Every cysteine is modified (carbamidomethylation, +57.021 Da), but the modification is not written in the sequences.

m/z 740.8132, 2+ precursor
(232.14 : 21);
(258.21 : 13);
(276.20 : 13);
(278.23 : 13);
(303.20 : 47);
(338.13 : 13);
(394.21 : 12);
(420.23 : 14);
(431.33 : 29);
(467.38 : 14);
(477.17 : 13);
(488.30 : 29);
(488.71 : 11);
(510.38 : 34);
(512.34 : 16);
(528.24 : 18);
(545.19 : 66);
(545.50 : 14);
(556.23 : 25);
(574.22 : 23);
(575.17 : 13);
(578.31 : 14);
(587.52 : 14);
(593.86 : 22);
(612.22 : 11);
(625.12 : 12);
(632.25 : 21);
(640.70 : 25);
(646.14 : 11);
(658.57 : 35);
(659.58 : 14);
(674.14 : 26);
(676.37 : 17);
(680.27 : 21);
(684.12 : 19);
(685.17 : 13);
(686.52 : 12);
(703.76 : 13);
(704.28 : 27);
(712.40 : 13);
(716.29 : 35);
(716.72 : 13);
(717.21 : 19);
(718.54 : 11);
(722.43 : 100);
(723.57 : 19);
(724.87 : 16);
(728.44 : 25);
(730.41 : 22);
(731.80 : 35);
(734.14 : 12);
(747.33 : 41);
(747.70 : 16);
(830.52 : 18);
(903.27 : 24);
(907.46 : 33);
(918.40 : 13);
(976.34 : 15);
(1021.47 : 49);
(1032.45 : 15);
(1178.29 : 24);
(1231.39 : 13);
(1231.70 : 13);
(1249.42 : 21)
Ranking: {"EAMQNCTTGGQAGR": "secure, 99%"}
Mods: only the fixed ones
Monoisotopic mass: 1479.6195 Da
Precursor mass error: -5.1 ppm
Explained intensity: 40%
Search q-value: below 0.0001
Organism: Prymnesium parvum
Measured neutral mass: 1479.612 Da
Residues whose order the peaks leave open: A2-Q4, G13-R14
Marked peaks: 232.14 [y2], 303.20 [y3], 431.33 [y4], 488.30 [y5], 528.24 [y6-NH3], 545.19 [y6], 556.23 [b5-H2O], 574.22 [b5], 676.37 [y13++], 716.29 [b6-H2O], 731.80 [parent-H2O++], 734.14 [b6], 747.33 [y8], 907.46 [y9], 918.40 [b8-H2O], 976.34 [b9-NH3], 1021.47 [y10], 1032.45 [b10-H2O], 1231.39 [b12-H2O], 1249.42 [b12]

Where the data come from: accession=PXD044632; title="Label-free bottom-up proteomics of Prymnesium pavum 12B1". Organism of origin: Prymnesium parvum. Sample details: strain: 12B1; material: lyophilized cell pellet; extract: tryptic peptides (urea/SDS lysate). The protein sample was treated with trypsin for digestion. Run on Orbitrap Fusion, fragmented with CID. The fragment scans are low resolution (about ±0.5 m/z).